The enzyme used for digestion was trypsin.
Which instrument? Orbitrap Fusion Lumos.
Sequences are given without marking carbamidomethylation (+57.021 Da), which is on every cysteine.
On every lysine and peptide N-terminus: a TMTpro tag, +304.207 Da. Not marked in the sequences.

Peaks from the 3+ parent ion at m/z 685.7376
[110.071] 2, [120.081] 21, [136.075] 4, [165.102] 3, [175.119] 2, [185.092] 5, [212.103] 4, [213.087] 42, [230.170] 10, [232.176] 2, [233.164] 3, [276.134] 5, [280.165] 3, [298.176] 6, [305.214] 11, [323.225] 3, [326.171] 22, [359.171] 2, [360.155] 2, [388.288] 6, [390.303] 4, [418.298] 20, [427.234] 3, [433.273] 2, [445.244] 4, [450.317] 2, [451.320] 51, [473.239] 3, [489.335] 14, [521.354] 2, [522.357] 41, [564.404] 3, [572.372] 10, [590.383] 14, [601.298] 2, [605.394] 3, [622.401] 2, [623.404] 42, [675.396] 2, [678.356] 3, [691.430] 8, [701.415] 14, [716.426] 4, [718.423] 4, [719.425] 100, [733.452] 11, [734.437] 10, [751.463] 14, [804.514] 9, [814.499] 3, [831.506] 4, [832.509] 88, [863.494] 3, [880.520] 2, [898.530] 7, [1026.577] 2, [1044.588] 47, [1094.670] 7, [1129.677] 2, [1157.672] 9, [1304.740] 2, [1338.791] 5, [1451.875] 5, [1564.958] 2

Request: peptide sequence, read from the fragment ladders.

Precursor (3+) at m/z 685.7376: neutral mass 2054.191 Da.

y series, C-terminal residue first, counted from water plus a proton (19.018):
y1 451.320: +432.302 = K(+304.21)
y2 522.357: +71.037 = A
y3 623.404: +101.047 = T
y4 751.463: +128.059 = Q
y5 898.530: +147.067 = F
From the last y ion to the intact peptide (MH+): 1156.67 = a gap that this step does not resolve

From a start of one proton (1.007), the b ions read from the N-terminal end:
b1 418.298: +417.291 = L/I with the terminal +304.21
b2 489.335: +71.037 = A
b3 590.383: +101.048 = T
b4 719.425: +129.042 = E
b5 832.509: +113.084 = L/I
b7 1044.588: +212.079 = a gap that fits D + P (order open)
b8 1157.672: +113.084 = L/I
b9 1304.740: +147.068 = F

Partial sequence: LATEL[212.079]LFQTAK. I and L are not distinguished.

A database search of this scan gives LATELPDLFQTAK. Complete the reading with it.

212.079 = PD (calculated 212.080)
The whole peptide comes to 2054.191 Da, against 2054.191 measured.

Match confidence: 0.99
Labelled peaks:
120.08,immonium F
185.09,PD-CO internal
213.09,PD internal
276.13,FQ internal
305.21,tag ion
326.17,LPD internal
390.30,a1+
418.30,b1+
451.32,y1+
473.24,PDLF internal
489.34,b2+
522.36,y2+
572.37,b3-H2O+
590.38,b3+
601.30,PDLFQ internal
605.39,y3-H2O+
623.40,y3+
691.43,a4+
701.42,b4-H2O+
719.43,b4+
733.45,y4-H2O+
734.44,y4-NH3+
751.46,y4+
804.51,a5+
814.50,b5-H2O+
832.51,b5+
880.52,y5-H2O+
898.53,y5+
1026.58,b7-H2O+
1044.59,b7+
1129.68,a8+
1157.67,b8+
1304.74,b9+